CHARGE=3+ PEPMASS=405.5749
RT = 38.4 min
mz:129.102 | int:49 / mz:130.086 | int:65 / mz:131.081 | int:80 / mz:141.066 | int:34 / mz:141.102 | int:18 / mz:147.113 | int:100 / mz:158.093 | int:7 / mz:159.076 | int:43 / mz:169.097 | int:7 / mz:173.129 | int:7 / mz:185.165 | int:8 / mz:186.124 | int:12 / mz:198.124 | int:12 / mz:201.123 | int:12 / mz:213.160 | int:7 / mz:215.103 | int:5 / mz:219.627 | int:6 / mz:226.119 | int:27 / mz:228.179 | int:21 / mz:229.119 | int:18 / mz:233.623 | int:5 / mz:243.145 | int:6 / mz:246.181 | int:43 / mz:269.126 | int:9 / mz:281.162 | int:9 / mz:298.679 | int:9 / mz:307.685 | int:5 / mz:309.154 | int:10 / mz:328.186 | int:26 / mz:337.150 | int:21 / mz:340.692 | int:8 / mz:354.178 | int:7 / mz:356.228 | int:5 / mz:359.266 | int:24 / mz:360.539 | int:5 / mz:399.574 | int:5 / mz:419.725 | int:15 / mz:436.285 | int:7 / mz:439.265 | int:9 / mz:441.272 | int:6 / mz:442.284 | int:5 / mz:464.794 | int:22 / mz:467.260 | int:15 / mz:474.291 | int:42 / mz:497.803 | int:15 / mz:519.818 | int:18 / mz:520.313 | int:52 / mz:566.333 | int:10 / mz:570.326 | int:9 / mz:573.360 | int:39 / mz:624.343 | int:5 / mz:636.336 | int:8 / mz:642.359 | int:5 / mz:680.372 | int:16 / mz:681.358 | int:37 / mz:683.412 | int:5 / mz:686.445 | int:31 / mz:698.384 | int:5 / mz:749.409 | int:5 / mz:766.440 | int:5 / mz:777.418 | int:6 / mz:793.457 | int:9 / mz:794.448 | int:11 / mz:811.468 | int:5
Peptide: GTQGK(cam)IVDLVK (90%)
Monoisotopic mass: 1213.7030 Da
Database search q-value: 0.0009
Precursor neutral mass: 1213.703 Da
Peaks accounted for:
147.113 → y1
131.081 → a2
130.086 → y1-NH3
520.313 → y9-NH3^2+
129.102 → y1-H2O
159.076 → b2
246.181 → y2
474.291 → y4
573.360 → y5
141.066 → b2-H2O
686.445 → y6
328.186 → internal IVD
359.266 → y3
464.794 → y8^2+
519.818 → y9-H2O^2+
229.119 → internal DL
419.725 → b8-H2O^2+
201.123 → internal DL-CO
269.126 → b3-H2O
185.165 → internal IV-CO
213.160 → internal IV
436.285 → y7^2+
441.272 → internal IVDL
243.145 → internal GK(cam)
215.103 → internal VD
356.228 → internal GK(cam)I
642.359 → b6
399.574 → prec-H2O^3+
624.343 → b6-H2O

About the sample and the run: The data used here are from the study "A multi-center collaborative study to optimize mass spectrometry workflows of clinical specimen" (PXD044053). Species of origin: Homo sapiens. Round-robin benchmarking of clinical proteomics workflows: six laboratories analysed the same pooled human plasma and cerebrospinal fluid samples with their own best-practice sample preparation and LC-MS setups, in two rounds before and after sharing protocols. Workflows were compared for identifications, data completeness, retention time and quantitative precision, and inter-laboratory reproducibility. The enzyme used for digestion was trypsin. Fragmentation used: HCD.